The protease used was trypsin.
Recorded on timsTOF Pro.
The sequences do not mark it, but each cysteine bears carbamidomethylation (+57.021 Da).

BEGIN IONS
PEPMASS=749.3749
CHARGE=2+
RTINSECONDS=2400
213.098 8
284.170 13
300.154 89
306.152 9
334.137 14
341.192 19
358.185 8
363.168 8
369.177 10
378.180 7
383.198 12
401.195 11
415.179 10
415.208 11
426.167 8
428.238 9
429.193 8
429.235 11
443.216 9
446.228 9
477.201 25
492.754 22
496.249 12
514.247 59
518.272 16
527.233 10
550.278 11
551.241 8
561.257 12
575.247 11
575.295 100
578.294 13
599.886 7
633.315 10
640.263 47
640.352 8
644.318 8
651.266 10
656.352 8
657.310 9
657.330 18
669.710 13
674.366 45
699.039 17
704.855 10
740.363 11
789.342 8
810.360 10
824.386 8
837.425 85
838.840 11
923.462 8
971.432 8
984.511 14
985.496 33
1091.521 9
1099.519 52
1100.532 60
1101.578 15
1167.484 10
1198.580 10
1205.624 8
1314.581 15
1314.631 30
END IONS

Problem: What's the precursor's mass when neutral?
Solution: Multiplying (m/z − 1.00728) by 2 gives a neutral mass of 1496.735 Da.

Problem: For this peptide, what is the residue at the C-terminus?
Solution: Residue: lysine (K).

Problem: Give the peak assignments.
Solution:
y2	284.170
b3	300.154
y3	341.192
int. DFY	426.167
int. LDVD	443.216
int. DVDF	477.201
y8(2+)	492.754
b5-H2O	496.249
b5	514.247
y5	575.295
y6-H2O	656.352
y11(2+)	657.310
y6-NH3	657.330
y6	674.366
y12-H2O(2+)	704.855
parent-H2O(2+)	740.363
b7	824.386
y7	837.425
b8	923.462
y8	984.511
y9	1099.519
y9 iso1	1100.532
y10	1198.580

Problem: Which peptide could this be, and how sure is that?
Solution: ALDVDFYVFSGHK
ID confidence: 0.99
Runners-up: none close

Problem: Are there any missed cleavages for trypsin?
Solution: Zero missed sites.

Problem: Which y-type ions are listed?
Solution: y2, y3, y5, y6, y7, y8, y9, y10 and y11.

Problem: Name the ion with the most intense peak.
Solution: The ion y5 accounts for m/z 575.295: the last 5 residues (FSGHK), charge 1+.

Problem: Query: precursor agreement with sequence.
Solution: The expected m/z is 749.3723, making the error +3.5 ppm.